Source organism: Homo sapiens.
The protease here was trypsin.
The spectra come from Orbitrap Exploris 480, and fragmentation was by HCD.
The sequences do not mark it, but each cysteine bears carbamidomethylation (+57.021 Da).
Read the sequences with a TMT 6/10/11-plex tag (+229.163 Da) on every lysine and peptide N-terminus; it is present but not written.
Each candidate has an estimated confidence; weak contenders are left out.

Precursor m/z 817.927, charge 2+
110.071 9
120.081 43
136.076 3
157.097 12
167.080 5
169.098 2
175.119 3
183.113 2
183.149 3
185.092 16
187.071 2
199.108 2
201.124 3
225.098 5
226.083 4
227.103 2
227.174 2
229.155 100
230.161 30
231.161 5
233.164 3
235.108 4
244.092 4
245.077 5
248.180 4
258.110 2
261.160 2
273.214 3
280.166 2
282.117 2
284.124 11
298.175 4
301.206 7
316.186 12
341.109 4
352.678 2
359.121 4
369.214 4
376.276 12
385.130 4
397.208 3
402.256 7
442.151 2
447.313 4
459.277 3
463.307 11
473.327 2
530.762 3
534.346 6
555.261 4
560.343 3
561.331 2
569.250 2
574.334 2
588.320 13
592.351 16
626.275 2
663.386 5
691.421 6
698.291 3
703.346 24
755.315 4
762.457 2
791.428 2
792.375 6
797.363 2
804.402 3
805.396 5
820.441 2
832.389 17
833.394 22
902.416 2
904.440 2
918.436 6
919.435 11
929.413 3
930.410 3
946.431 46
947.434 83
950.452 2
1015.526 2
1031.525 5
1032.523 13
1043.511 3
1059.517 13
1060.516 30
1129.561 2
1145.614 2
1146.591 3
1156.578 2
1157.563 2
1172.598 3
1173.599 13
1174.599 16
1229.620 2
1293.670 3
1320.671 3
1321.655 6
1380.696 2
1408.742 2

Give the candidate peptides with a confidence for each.
1. ATGEDENILFSPL (0.99)

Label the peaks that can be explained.
229.155 -> y2 +PL, 316.186 -> y3 +S, 301.206 -> b1 +A, 402.256 -> b2 +T, 459.277 -> b3 +G, 588.320 -> b4 +E, 703.346 -> b5 +D, 832.389 -> b6 +E, 946.431 -> b7 +N, 1059.517 -> b8 +I, 1172.598 -> b9 +L, 298.175 -> y3-H2O, 929.413 -> b7-NH3, 273.214 -> a1, 918.436 -> a7, 1031.525 -> a8, 341.109 -> internal DEN-H2O, 359.121 -> internal DEN, 120.081 -> Imm-F, 930.410 -> b7-NH3 isotope

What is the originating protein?
Neuroserpin (SERPINI1, Q99574), residues 39 to 51.

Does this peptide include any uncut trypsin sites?
No missed cleavages.

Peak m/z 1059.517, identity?
m/z 1059.517 represents b8, namely the first 8 residues (ATGEDENI), charge 1+.

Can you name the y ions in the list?
y2 and y3.